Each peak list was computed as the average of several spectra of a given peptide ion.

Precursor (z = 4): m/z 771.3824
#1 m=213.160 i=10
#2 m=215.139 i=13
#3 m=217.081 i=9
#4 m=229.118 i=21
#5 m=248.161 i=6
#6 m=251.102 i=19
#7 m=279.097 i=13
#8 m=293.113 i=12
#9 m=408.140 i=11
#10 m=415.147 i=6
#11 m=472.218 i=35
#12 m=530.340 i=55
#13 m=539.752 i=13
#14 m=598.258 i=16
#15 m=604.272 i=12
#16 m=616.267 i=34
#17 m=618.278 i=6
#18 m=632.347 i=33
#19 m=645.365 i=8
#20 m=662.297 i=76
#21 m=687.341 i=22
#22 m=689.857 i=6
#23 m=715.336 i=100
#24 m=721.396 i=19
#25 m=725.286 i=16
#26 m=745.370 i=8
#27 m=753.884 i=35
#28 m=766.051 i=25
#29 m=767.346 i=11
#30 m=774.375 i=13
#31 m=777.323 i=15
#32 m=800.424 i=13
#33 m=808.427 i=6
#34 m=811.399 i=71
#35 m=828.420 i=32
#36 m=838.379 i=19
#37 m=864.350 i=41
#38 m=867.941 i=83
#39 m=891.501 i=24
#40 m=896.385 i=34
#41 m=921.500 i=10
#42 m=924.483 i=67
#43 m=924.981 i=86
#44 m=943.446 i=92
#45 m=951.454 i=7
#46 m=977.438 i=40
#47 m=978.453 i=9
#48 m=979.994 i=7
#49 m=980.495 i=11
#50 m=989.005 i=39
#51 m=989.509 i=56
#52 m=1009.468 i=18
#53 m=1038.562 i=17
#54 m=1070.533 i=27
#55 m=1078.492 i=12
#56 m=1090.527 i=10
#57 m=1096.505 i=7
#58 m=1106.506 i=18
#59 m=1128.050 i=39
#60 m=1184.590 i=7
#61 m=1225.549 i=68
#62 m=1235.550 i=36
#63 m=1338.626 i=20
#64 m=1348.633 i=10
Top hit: RAEDGSVIDYELIDQDARDLYDAGVKR, confident, 99%
Mods: none | Chemical formula: C131H208N38O48 | Bonds covered: 15 of 26 | Protein's organism: Homo sapiens | Stretches of unproven order: R1-D4, G5-S6, A17-L20, A23-R27
Assignments: 213.160 VI internal | 229.118 ID internal | 251.102 DY-CO internal | 279.097 DY internal | 293.113 YE internal | 408.140 DYE internal | 472.218 b4 | 530.340 y5 | 598.258 b6-H2O | 616.267 b6 | 618.278 b11^2+ | 632.347 y11^2+ | 645.365 y6 | 687.341 a7 | 689.857 y12^2+ | 715.336 b7 | 745.370 y13-NH3^2+ | 753.884 y13^2+ | 800.424 a8 | 808.427 y7 | 811.399 y14^2+ | 828.420 b8 | 867.941 y15^2+ | 924.483 y16^2+ | 924.981 y16^2+ iso1 | 943.446 b9 | 979.994 y17-H2O^2+ | 980.495 y17-NH3^2+ | 989.005 y17^2+ | 989.509 y17^2+ iso1 | 1070.533 y18^2+ | 1106.506 b10 | 1128.050 y19^2+ | 1184.590 y20^2+ | 1235.550 b11 | 1348.633 b12

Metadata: Sample source (organism): Homo sapiens. The peptide ions were fragmented by HCD.